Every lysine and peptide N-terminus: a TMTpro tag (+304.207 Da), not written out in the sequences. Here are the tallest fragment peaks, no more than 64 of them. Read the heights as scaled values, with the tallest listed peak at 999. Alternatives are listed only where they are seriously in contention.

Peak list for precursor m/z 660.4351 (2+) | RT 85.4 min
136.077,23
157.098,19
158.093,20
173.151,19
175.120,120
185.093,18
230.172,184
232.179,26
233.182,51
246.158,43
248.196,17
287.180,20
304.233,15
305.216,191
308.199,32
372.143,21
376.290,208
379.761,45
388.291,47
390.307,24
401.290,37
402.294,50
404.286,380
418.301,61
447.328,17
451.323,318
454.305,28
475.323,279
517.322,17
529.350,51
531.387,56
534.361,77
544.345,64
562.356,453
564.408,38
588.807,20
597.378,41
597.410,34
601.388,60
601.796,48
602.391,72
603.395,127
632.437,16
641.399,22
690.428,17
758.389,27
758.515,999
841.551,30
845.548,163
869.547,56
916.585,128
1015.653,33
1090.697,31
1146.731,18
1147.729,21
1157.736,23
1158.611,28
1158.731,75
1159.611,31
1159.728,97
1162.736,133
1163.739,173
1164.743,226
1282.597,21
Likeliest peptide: VASPPIK
Chance of being right: 0.45
Other candidates: VASPPLK (confidence 0.45)
The I/L forms fit the peaks equally well.
Fragment matches for the first candidate:
  758.515 y4
  562.356 b3
  404.286 b1
  451.323 y1
  475.323 b2
  376.290 a1
  305.216 cleaved tag
  845.548 y5
  916.585 y6
  534.361 a3
  544.345 b3-H2O
  869.547 b6
  379.761 y4^2
  564.408 y2
  308.199 internal PPI
  841.551 a6
  641.399 b4-H2O
  157.098 internal SP-CO
  185.093 internal SP
  447.328 a2

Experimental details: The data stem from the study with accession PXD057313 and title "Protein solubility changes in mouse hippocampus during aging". The material is from Mus musculus. Recorded for this sample: run type: fraction series; material: hippocampus; fraction: 9. Proteins were proteolysed with trypsin. Instrument and fragmentation method: Orbitrap Exploris 480, HCD.